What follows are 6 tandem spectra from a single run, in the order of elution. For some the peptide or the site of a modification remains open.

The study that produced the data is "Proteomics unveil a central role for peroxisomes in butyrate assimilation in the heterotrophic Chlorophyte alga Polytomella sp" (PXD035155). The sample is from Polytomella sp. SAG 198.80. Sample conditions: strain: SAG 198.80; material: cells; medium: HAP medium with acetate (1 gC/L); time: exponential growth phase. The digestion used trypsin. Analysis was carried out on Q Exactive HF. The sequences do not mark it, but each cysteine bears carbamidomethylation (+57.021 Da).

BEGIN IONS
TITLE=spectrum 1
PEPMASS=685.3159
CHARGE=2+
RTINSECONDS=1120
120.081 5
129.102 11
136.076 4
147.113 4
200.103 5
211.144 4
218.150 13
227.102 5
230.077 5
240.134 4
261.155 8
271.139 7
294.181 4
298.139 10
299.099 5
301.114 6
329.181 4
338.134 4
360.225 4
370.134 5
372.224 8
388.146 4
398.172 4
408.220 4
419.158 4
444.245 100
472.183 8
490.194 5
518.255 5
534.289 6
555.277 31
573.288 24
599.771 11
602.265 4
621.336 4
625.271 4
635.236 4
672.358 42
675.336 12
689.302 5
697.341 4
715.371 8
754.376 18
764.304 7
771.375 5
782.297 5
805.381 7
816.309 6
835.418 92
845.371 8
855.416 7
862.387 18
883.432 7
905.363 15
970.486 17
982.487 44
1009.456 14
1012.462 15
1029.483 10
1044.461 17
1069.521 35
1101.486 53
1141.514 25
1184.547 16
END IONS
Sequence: ANN(+0.98)SFYVEPEAK
Assignment confidence: 0.85
Alternative assignments: AN(+0.98)NSFYVEPEAK - 0.15
The fragments leave the site open.
Formula: C61H88N14O22 | Theoretical neutral mass: 1368.6198 Da | Precursor error: -1.8 ppm | Source protein: 60S ribosomal protein L7 (PPAR00522_LOCUS6996, A0A7S0YHE6) | Stretches of unproven order: A1-N2, P9-E10
Fragment matches (top candidate): imm(F) (120.081); y1-H2O (129.102); imm(Y) (136.076); y1 (147.113); y2 (218.150); internal EP (227.102); internal NN(+0.98) (230.077); internal PEA (298.139); b3 (301.114); y3-H2O (329.181); b4-H2O (370.134); b4 (388.146); internal SFY (398.172); y4 (444.245); y5-H2O (555.277); y5 (573.288); y6 (672.358); y7 (835.418); y8 (982.487); y9 (1069.521); y10 (1184.547)

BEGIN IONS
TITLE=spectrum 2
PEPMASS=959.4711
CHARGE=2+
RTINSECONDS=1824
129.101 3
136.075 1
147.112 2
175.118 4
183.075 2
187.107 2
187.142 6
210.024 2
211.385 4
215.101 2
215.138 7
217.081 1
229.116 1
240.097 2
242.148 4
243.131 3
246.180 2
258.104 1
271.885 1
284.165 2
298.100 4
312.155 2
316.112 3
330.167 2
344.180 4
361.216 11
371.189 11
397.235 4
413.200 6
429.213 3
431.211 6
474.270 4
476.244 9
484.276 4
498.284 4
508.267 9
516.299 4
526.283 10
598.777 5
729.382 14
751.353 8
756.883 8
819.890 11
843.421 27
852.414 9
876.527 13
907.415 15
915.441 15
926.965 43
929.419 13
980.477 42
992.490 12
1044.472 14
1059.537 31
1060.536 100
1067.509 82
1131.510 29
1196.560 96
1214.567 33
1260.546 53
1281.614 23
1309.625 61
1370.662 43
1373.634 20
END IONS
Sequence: TLESLLESHNM(+15.99)AVDVSR at M+1
Assignment confidence: 0.99
Formula: C79H133N23O30S | Theoretical neutral mass: 1915.9309 Da | Stretches of unproven order: T1-L2, N10-V13, V15-S16
Fragment matches: y1 (175.118); a2 (187.142); b2 (215.138); b3 (344.180); y3 (361.216); b4-H2O (413.200); b4 (431.211); y4 (476.244); b5-H2O (526.283); y7-CH4SO (729.382); b15-NH3++ (819.890); y8-CH4SO (843.421); y8 (907.415); parent-CH4SO++ (926.965); y9-CH4SO (980.477); b9-H2O (992.490); y9 (1044.472); y10-CH4SO (1067.509); y10 (1131.510); y11-CH4SO (1196.560); y11 (1260.546); y12 (1373.634)

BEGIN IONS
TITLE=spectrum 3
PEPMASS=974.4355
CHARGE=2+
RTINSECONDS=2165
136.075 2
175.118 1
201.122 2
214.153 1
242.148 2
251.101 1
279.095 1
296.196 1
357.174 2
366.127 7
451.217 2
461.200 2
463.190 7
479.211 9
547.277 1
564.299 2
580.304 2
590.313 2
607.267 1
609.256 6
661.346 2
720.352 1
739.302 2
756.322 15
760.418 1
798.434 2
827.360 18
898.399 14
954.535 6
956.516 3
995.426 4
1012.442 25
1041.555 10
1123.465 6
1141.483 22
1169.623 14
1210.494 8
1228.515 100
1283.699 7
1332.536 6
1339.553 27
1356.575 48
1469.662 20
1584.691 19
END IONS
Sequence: LSYDLQSENAAFEW(+31.99)SR
Assignment confidence: 0.85
Formula: C85H122N22O31 | Theoretical neutral mass: 1946.8646 Da | Precursor error: -4.2 ppm | Source protein: Uncharacterized protein (PPAR00522_LOCUS17673, A0A7S0VB51) | Stretches of unproven order: L1-S2, E13-S15
Fragment matches: imm(Y) (136.075); y1 (175.118); b2 (201.122); internal LQ-CO (214.153); internal LQ (242.148); internal SY (251.101); internal YD (279.095); internal DLQ (357.174); internal SYD (366.127); a4 (451.217); b4-H2O (461.200); y3-NH3 (463.190); b4 (479.211); y4 (609.256); b6 (720.352); y5-NH3 (739.302); y5 (756.322); y6 (827.360); y7 (898.399); y8 (1012.442); y9-H2O (1123.465); y9 (1141.483); y10-H2O (1210.494); y10 (1228.515); y11-NH3 (1339.553); y11 (1356.575); y12 (1469.662); y13 (1584.691)

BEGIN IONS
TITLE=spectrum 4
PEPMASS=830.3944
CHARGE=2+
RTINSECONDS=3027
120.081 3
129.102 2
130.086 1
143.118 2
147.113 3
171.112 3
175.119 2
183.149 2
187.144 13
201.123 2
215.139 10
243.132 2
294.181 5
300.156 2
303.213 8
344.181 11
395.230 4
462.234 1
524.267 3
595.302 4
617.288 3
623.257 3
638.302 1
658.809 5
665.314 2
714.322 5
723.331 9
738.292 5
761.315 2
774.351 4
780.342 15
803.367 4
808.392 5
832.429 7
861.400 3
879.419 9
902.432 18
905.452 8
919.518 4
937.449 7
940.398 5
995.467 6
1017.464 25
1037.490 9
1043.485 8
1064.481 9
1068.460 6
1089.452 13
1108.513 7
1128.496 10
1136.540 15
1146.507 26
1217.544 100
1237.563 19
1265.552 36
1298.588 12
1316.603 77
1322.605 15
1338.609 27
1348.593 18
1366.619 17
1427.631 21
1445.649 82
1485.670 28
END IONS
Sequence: TLEVAEDVWAETFK, carrying a sodium ion in place of a proton (+21.982 Da) at an undetermined site
Assignment confidence: 0.90
Source protein: Fructose-bisphosphate aldolase (PPAR00522_LOCUS4779, A0A7S0USX9)
Fragment matches: imm(F) (120.081); y1-H2O (129.102); y1-NH3 (130.086); internal VA-CO (143.118); y1 (147.113); internal VA (171.112); a2 (187.144); b2 (215.139); internal LE (243.132); y2 (294.181); internal EVA (300.156); b3 (344.181); y3 (395.230); y4 (524.267); y5 (595.302); y11++ (658.809); b6 (665.314); y12-H2O++ (714.322); y12++ (723.331); b7 (780.342); b8-H2O (861.400); b8 (879.419); y8 (995.467); y9-H2O (1128.496); b10 (1136.540); y9 (1146.507); y10 (1217.544); a11 (1237.563); b11 (1265.552); y11-H2O (1298.588); y11 (1316.603); a12 (1338.609); b12-H2O (1348.593); b12 (1366.619); y12-H2O (1427.631); y12 (1445.649)

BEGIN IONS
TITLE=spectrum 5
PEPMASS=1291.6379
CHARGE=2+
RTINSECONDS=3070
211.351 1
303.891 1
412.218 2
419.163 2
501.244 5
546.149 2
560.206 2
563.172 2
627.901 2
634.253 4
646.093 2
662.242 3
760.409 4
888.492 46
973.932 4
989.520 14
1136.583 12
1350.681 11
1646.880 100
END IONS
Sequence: DQM(+15.99)DGVSSVPTVNVFTPFQQIQK at M+1
Assignment confidence: 0.60
Fragment matches: internal PTVN (412.218); internal PFQQ (501.244); b5-NH3 (546.149); b5 (563.172); a6 (634.253); b6 (662.242); y7 (888.492); y14 (1646.880)

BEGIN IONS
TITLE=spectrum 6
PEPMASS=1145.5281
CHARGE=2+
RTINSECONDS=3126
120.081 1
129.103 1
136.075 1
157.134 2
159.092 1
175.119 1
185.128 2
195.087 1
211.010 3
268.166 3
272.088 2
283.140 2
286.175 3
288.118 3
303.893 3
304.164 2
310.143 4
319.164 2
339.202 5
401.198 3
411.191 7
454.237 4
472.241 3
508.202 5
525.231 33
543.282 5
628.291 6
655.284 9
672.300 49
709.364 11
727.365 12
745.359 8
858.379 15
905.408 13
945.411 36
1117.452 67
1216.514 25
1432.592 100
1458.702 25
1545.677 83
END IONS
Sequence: ALTADSSVISEVGDSWFNTM(+31.99)K
Assignment confidence: 0.90
Formula: C98H152N24O37S | Theoretical neutral mass: 2289.0471 Da | Precursor error: -2.4 ppm | Source protein: pyruvate decarboxylase (PPAR00522_LOCUS19080, A0A7S0VED7) | Stretches of unproven order: A1-L2, A4-D5, S6-V8, S10-E11, G13-D14, M20-K21
Fragment matches: imm(F) (120.081); y1-H2O (129.103); a2 (157.134); imm(W) (159.092); b2 (185.128); b3-H2O (268.166); b3 (286.175); internal TAD (288.118); y2 (310.143); b4-H2O (339.202); internal LTAD (401.198); y3 (411.191); b5-H2O (454.237); b5 (472.241); y4-NH3 (508.202); y4 (525.231); b7-H2O (628.291); y5-NH3 (655.284); y5 (672.300); b8-H2O (727.365); b8 (745.359); y6 (858.379); y7 (945.411); y9 (1117.452); y10 (1216.514); y12 (1432.592); y13 (1545.677)